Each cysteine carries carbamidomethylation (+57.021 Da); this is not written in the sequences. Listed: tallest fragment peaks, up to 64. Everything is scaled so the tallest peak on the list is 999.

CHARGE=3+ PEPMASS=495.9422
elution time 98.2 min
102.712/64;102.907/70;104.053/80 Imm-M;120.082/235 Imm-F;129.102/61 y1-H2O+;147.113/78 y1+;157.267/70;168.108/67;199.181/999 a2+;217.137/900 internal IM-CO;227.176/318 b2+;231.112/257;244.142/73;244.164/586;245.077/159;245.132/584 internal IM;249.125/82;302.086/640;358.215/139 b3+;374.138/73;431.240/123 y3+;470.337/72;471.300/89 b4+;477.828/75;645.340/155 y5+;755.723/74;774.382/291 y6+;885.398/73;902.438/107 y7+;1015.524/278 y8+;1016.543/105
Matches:
1) IIMLLQEVDHFK	very strong, 99%
Monoisotopic mass: 1484.8061 Da; Mass error: -0.9 ppm; Backbone bonds with an ion: 8 of 11; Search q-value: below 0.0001; Order not fixed by the main ion series: V8-D9, H10-F11

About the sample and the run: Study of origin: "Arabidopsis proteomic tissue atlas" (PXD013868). Derived from Arabidopsis thaliana. Sample details: strain: Columbia-0; genotype: wild type. The enzyme used for digestion was trypsin. MS instrument: Q Exactive HF | fragmentation: HCD.